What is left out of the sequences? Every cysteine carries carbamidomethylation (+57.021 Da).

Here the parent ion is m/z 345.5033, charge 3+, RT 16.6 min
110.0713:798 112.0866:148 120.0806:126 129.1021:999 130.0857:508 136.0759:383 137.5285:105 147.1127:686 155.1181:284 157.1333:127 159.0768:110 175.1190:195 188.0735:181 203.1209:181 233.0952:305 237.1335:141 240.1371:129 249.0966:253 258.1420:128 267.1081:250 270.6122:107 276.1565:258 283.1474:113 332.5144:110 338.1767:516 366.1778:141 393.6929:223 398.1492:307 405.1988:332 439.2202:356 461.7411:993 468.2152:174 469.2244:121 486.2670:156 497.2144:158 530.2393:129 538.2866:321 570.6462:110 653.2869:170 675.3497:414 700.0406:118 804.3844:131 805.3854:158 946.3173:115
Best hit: VMEHVYEK
Match confidence: near certain, 99%
Modifications: none; Molecular formula: C46H71N11O14S; Monoisotopic mass: 1033.4903 Da; Mass error: -2.1 ppm; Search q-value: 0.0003; Order taken from the database: none
Peak labels: immonium H = 110.0713, y1-H2O = 129.1021, y1-NH3 = 130.0857, immonium Y = 136.0759, y1 = 147.1127, a2 = 203.1209, int(HV) = 237.1335, int(EH-H2O) = 249.0966, y2-H2O = 258.1420, int(EH) = 267.1081, y2 = 276.1565, y5++ = 338.1767, int(EHV) = 366.1778, y6-H2O++ = 393.6929, int(MEH) = 398.1492, y3 = 439.2202, y7++ = 468.2152, a4 = 469.2244, b4 = 497.2144, y4 = 538.2866, y5 = 675.3497, y6 = 804.3844

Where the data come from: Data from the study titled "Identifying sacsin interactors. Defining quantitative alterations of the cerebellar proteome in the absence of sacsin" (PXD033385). The study covers Homo sapiens and Mus musculus. Sample details: strain: C57BL/6; material: cerebellum; genotype: wild type; extract: whole tissue lysate (8 M urea); method: Orbitrap Exploris 480. Protein digestion was performed with trypsin. Ions fragmented via HCD.